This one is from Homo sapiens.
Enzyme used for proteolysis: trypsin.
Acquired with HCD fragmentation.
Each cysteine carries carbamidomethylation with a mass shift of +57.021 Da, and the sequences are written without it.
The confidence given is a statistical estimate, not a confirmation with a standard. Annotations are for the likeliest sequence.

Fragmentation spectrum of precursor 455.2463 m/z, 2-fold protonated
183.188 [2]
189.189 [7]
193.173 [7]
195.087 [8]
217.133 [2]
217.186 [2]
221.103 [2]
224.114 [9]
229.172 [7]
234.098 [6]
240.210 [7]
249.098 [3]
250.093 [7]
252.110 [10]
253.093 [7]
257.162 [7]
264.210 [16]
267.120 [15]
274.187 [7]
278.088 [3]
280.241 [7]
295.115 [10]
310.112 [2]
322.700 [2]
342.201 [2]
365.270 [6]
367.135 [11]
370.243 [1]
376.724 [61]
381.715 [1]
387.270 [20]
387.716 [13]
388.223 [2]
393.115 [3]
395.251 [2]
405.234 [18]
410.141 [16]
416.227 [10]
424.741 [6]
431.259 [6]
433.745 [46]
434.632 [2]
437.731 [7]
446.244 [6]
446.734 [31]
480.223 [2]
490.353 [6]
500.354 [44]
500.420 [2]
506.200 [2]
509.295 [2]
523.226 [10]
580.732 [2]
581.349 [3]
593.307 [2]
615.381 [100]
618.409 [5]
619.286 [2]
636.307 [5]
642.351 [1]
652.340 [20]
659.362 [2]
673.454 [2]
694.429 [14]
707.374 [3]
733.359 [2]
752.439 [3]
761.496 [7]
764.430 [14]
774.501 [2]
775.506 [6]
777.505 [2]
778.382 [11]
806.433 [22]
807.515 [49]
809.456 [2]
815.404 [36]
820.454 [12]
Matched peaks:
195.087 int(GH)
253.093 int(HD)
257.162 y2-NH3
267.120 a3
274.187 y2
295.115 b3
310.112 int(GHD)
342.201 int(DIL)
370.243 y3-NH3
376.724 y6^2
387.270 y3
405.234 y7^2
410.141 b4
446.244 precursor-H2O^2
446.734 precursor-NH3^2
500.354 y4
523.226 b5
615.381 y5
636.307 b6
752.439 y6
809.456 y7
Possible peptides:
- (+43.01)-GGHDILVR	99%
PTMs: carbamylation on the N-terminus | Calculated mass: 908.4828 Da | Precursor error: -5.2 ppm | Intensity explained: 46% | From protein: Coatomer subunit gamma-1 (COPG1, Q9Y678)